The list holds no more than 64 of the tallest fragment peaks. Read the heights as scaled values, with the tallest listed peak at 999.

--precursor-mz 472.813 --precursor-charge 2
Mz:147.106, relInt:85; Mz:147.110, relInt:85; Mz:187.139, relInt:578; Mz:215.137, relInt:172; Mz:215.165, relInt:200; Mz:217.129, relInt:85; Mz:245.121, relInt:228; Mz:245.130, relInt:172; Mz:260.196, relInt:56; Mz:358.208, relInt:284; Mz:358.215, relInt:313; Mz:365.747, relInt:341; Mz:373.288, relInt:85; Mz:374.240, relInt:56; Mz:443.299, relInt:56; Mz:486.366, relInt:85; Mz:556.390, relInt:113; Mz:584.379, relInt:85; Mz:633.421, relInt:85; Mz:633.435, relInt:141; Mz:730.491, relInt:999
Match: TLPFILLK, probability 99%
Mods: none; Molecular formula: C48H81N9O10; Calculated mass: 943.6106 Da; Intensity explained: 59%; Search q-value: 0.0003; Protein's organism: Chlamydomonas reinhardtii; Observed mass: 943.611 Da; Residues whose order the peaks leave open: T1-L2
Identified fragments:
Mz:147.106, relInt:85, assignment:?; Mz:147.110, relInt:85, assignment:y1; Mz:187.139, relInt:578, assignment:?; Mz:215.137, relInt:172, assignment:b2; Mz:215.165, relInt:200, assignment:?; Mz:217.129, relInt:85, assignment:?; Mz:245.121, relInt:228, assignment:?; Mz:245.130, relInt:172, assignment:internal PF; Mz:260.196, relInt:56, assignment:y2; Mz:358.208, relInt:284, assignment:?; Mz:358.215, relInt:313, assignment:internal LPF; Mz:365.747, relInt:341, assignment:y6^2; Mz:373.288, relInt:85, assignment:y3; Mz:374.240, relInt:56, assignment:?; Mz:443.299, relInt:56, assignment:?; Mz:486.366, relInt:85, assignment:y4; Mz:556.390, relInt:113, assignment:?; Mz:584.379, relInt:85, assignment:internal PFILL; Mz:633.421, relInt:85, assignment:?; Mz:633.435, relInt:141, assignment:y5; Mz:730.491, relInt:999, assignment:y6

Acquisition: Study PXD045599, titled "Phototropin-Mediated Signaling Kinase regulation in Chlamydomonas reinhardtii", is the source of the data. The biological material was derived from Chlamydomonas reinhardtii. For digestion, trypsin was used. MS/MS acquired on TripleTOF 5600.